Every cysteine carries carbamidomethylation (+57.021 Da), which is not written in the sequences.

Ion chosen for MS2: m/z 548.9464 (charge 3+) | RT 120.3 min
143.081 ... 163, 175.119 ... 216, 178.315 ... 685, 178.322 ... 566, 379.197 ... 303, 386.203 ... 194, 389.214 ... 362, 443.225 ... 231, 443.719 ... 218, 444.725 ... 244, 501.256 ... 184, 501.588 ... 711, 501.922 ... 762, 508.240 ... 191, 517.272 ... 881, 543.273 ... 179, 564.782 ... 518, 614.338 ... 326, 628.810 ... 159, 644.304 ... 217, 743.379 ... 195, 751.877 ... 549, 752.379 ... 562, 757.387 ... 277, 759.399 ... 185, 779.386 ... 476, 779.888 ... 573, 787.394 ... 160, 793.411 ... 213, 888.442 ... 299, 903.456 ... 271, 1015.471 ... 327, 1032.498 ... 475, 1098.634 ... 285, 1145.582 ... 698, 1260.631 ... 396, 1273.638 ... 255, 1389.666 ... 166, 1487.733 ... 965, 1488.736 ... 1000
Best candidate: AAPEQFIEELQDVR, probability 99%
Theoretical neutral mass: 1643.8155 Da
Precursor error: +1.1 ppm
Bonds covered: 11 of 13
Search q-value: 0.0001
Measured neutral mass: 1643.817 Da
Residues whose order the peaks leave open: Q5-F6, D12-V13
Identified fragments: 143.081 -> b2+ | 175.119 -> y1+ | 386.203 -> c4+ | 389.214 -> y3+ | 444.725 -> y7++ | 501.256 -> z4+ | 501.588 -> y12+++ | 501.922 -> y12+++ M+1 | 517.272 -> y4+ | 543.273 -> precursor-NH3+++ | 614.338 -> z5+ | 644.304 -> b6+ | 743.379 -> z6+ | 751.877 -> y12++ | 752.379 -> y12++ M+1 | 757.387 -> b7+ | 759.399 -> y6+ | 779.386 -> z13++ | 779.888 -> z13++ M+1 | 787.394 -> y13++ | 888.442 -> y7+ | 903.456 -> c8+ | 1015.471 -> b9+ | 1032.498 -> c9+ | 1145.582 -> c10+ | 1260.631 -> z10+ | 1273.638 -> c11+ | 1389.666 -> z11+ | 1487.733 -> c13+ | 1488.736 -> c13+ M+1

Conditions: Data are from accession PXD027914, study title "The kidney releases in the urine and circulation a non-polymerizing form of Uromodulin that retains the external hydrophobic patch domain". Sample conditions: organism: Homo sapiens; method: Orbitrap Fusion Lumos, trypsin digest, EThcD. Protein digestion was performed with trypsin. Which fragmentation method? EThcD.